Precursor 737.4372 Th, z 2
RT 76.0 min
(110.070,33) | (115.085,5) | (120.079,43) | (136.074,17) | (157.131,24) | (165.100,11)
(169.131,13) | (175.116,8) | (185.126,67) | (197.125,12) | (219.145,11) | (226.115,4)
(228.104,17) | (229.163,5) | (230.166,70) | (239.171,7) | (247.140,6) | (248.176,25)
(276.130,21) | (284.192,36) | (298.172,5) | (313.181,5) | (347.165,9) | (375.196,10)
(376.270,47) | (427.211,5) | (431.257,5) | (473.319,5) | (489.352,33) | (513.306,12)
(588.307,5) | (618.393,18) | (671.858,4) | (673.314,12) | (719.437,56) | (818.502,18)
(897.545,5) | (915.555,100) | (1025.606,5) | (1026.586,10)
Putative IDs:
1) ALVFQPVTELK(+229.16) (very high, 99%)
Formula: C67[13C]4H117N14[15N]O18 | Theoretical neutral mass: 1472.8806 Da | Explained intensity: 79% | Bonds covered: 9 of 10 | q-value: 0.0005 | From protein: ATP-dependent 6-phosphofructokinase, muscle type (Pfkm, P47857) | Residues: 717-727 | Protein's organism: Mus musculus | Observed mass: 1472.860 Da
Fragment matches: [(376.270, "y1 +K(+229.16)"), (489.352, "y2 +L"), (618.393, "y3 +E"), (719.437, "y4 +T"), (818.502, "y5 +V"), (915.555, "y6 +P"), (185.126, "b2 +AL"), (284.192, "b3 +V"), (431.257, "b4 +F"), (897.545, "y6-H2O"), (1025.606, "y7-H2O"), (1026.586, "y7-NH3"), (513.306, "y7-H2O²⁺"), (157.131, "a2"), (169.131, "int. PV-CO"), (197.125, "int. PV"), (219.145, "int. VF-CO"), (226.115, "int. QP"), (247.140, "int. VF"), (276.130, "int. FQ"), (298.172, "int. PVT"), (375.196, "int. VFQ"), (427.211, "int. PVTE"), (120.079, "immonium F"), (230.166, "cleaved tag")]

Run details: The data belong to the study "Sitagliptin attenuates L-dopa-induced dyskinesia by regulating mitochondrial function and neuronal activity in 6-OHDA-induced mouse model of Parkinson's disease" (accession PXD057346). Sampled organism(s): Mus musculus. The sample: run type: fraction series; material: striatum; mixed conditions: vehicle + L-dopa and sitagliptin + L-dopa; fraction: fraction 03. The peptides come from proteins digested with trypsin. The instrument was Orbitrap Exploris 240, and the fragmentation method was HCD.